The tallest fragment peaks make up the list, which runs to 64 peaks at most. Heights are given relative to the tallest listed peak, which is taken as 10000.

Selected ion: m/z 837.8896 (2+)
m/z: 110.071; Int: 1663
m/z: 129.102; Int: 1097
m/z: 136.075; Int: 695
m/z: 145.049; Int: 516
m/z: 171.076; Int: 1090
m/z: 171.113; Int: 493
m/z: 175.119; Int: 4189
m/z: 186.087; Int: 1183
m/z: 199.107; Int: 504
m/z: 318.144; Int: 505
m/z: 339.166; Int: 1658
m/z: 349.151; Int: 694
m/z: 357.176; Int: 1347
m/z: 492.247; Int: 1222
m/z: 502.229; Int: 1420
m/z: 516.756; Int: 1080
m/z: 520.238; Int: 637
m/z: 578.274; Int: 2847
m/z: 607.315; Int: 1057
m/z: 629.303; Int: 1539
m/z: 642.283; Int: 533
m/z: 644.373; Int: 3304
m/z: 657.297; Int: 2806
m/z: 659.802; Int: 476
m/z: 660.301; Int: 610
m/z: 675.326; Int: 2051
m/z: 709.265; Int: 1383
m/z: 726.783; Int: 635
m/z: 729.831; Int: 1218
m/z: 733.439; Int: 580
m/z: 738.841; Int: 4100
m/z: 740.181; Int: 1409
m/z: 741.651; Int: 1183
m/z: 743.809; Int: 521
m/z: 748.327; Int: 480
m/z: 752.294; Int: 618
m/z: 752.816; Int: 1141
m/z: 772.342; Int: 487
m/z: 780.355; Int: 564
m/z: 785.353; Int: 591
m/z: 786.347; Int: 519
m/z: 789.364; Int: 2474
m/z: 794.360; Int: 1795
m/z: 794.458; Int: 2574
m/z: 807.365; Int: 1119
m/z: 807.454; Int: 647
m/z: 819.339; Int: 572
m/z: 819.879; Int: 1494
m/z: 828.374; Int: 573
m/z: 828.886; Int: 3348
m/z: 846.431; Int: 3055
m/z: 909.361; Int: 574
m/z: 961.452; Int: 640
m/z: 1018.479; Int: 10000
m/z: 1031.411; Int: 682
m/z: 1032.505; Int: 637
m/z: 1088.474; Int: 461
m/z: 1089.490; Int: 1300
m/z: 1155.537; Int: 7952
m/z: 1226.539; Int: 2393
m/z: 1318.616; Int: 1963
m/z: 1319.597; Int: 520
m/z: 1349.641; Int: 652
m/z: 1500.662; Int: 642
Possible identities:
1. PTGTYHGDSDLQLDR, 99%
Modifications: none
Monoisotopic mass: 1673.7645 Da
Error: +0.1 ppm
Backbone bonds with an ion: 9 of 14
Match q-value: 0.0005
Source protein: Tubulin beta chain (TUBB, P07437)
Organism: Homo sapiens
Specificity: one end was not made by the enzyme
Residues the ladder does not order: G3-T4, S9-D10, L11-D14
Peak assignments: 1018.479: y9, 1155.537: y10, 175.119: y1, 738.841: y13++, 828.886: prec-H2O++, 644.373: y5, 846.431: y7, 578.274: y10++, 657.297: b6, 789.364: y14++, 1318.616: y11, 110.071: imm H, 339.166: b4-H2O, 629.303: a6, 502.229: b5-H2O, 357.176: b4, 492.247: a5, 729.831: y13-H2O++, 136.075: imm Y, 1031.411: b10, 1500.662: b14, 961.452: y8, 520.238: b5, 660.301: y11++ iso1, 780.355: y14-H2O++, 199.107: b2, 171.113: a2, 659.802: y11++

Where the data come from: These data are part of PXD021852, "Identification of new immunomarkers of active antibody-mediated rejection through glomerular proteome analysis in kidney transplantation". Taxonomy: Homo sapiens. The sample: material: laser-microdissected glomeruli from FFPE kidney allograft biopsy. Cleavage enzyme: trypsin. The instrument used was Orbitrap Fusion Lumos.